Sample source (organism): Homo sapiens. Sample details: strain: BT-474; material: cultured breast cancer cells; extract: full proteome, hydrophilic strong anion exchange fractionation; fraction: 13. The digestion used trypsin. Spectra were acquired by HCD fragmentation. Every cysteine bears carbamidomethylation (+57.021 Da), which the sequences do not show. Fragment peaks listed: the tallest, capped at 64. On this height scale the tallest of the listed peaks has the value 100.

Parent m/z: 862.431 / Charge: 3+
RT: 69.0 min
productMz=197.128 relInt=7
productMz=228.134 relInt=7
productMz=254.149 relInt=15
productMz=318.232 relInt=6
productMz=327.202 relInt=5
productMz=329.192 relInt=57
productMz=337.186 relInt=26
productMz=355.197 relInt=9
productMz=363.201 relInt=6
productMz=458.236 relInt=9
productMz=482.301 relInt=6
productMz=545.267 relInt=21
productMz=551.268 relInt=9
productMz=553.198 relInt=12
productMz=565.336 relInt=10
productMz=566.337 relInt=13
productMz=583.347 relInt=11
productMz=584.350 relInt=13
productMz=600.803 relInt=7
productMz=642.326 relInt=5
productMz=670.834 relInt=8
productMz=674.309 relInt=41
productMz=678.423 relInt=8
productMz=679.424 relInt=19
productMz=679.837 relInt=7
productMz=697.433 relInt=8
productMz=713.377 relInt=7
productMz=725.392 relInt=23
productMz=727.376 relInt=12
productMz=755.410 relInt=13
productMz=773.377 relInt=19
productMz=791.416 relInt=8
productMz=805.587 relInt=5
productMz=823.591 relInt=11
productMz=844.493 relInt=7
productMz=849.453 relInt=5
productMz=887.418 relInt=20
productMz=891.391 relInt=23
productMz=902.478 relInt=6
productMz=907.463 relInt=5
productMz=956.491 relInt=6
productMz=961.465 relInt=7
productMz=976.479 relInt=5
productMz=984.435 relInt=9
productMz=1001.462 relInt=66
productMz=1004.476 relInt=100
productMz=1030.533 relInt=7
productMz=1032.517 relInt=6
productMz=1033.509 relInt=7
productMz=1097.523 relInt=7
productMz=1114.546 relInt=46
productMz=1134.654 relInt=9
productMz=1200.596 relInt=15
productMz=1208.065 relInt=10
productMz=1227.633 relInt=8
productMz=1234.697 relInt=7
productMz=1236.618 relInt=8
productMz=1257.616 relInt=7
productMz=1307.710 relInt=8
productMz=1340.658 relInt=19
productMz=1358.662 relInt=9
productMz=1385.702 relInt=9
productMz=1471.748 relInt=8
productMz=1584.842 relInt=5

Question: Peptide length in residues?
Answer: The peptide has 25 residues.

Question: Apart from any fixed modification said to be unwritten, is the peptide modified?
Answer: Yes, list carbamylation on the N-terminus.

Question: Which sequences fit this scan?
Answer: [+43.0058]-EGDAHPLGALPVGTLINNVESEPGR 99%

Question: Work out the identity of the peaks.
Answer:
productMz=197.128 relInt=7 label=internal-PV
productMz=228.134 relInt=7 label=internal-IN
productMz=254.149 relInt=15 label=internal-PVG
productMz=318.232 relInt=6 label=?
productMz=327.202 relInt=5 label=?
productMz=329.192 relInt=57 label=y3
productMz=337.186 relInt=26 label=?
productMz=355.197 relInt=9 label=internal-PVGT
productMz=363.201 relInt=6 label=?
productMz=458.236 relInt=9 label=y4
productMz=482.301 relInt=6 label=?
productMz=545.267 relInt=21 label=y5
productMz=551.268 relInt=9 label=b11(2+)
productMz=553.198 relInt=12 label=b5
productMz=565.336 relInt=10 label=?
productMz=566.337 relInt=13 label=?
productMz=583.347 relInt=11 label=?
productMz=584.350 relInt=13 label=?
productMz=600.803 relInt=7 label=b12(2+)
productMz=642.326 relInt=5 label=?
productMz=670.834 relInt=8 label=b14-H2O(2+)
productMz=674.309 relInt=41 label=y6
productMz=678.423 relInt=8 label=?
productMz=679.424 relInt=19 label=?
productMz=679.837 relInt=7 label=b14(2+)
productMz=697.433 relInt=8 label=?
productMz=713.377 relInt=7 label=?
productMz=725.392 relInt=23 label=?
productMz=727.376 relInt=12 label=b15-H2O(2+)
productMz=755.410 relInt=13 label=?
productMz=773.377 relInt=19 label=y7
productMz=791.416 relInt=8 label=y15(2+)
productMz=805.587 relInt=5 label=?
productMz=823.591 relInt=11 label=?
productMz=844.493 relInt=7 label=?
productMz=849.453 relInt=5 label=?
productMz=887.418 relInt=20 label=y8
productMz=891.391 relInt=23 label=b9
productMz=902.478 relInt=6 label=?
productMz=907.463 relInt=5 label=?
productMz=956.491 relInt=6 label=b19(2+)
productMz=961.465 relInt=7 label=?
productMz=976.479 relInt=5 label=a10
productMz=984.435 relInt=9 label=y9-NH3
productMz=1001.462 relInt=66 label=y9
productMz=1004.476 relInt=100 label=b10
productMz=1030.533 relInt=7 label=?
productMz=1032.517 relInt=6 label=?
productMz=1033.509 relInt=7 label=?
productMz=1097.523 relInt=7 label=y10-NH3
productMz=1114.546 relInt=46 label=y10
productMz=1134.654 relInt=9 label=?
productMz=1200.596 relInt=15 label=b12
productMz=1208.065 relInt=10 label=?
productMz=1227.633 relInt=8 label=y11
productMz=1234.697 relInt=7 label=?
productMz=1236.618 relInt=8 label=?
productMz=1257.616 relInt=7 label=b13
productMz=1307.710 relInt=8 label=?
productMz=1340.658 relInt=19 label=b14-H2O
productMz=1358.662 relInt=9 label=b14
productMz=1385.702 relInt=9 label=y13
productMz=1471.748 relInt=8 label=b15
productMz=1584.842 relInt=5 label=b16